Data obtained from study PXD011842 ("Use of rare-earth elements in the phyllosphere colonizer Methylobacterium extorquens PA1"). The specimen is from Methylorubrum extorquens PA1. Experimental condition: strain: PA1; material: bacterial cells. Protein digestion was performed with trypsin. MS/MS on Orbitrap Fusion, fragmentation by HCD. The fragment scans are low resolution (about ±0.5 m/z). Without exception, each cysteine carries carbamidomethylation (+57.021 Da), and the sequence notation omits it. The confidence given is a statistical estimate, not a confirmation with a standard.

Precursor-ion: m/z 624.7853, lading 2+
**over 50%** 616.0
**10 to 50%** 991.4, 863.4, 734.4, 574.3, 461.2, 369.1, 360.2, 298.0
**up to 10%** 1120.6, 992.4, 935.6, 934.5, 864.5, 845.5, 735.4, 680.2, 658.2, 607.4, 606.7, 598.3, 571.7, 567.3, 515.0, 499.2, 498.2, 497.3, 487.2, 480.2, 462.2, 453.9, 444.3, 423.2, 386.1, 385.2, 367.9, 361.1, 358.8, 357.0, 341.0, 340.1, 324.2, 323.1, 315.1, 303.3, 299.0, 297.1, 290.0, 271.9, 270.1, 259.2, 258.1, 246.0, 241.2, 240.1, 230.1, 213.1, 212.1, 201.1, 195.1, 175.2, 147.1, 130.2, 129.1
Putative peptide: QEGAECLTGGAR
Match probability: 99%
Runners-up: nothing close
PTMs: only the fixed ones; Molecular formula: C48H81N17O20S; Precursor error: -0.3 ppm; Bonds covered: 9 of 11; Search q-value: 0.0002; Organism: Methylorubrum extorquens; Precursor neutral mass: 1247.556 Da
Fragment ions: y1 (175.2) | a2 (230.1) | b2-H2O (240.1) | b2 (258.1) | b3-H2O (297.1) | b3-NH3 (298.0) | y3 (303.3) | y4 (360.2) | y4 13C (361.1) | y7²⁺ (367.9) | b4-NH3 (369.1) | b4 (386.1) | y8-H2O²⁺ (423.2) | y5 (461.2) | y5 13C (462.2) | b5-H2O (497.3) | b5-NH3 (498.2) | b5-NH3 13C (499.2) | y6 (574.3) | p-H2O²⁺ (616.0) | y7 (734.4) | y7 13C (735.4) | y8 (863.4) | y8 13C (864.5) | y9 (934.5) | y9 13C (935.6) | y10 (991.4) | y10 13C (992.4)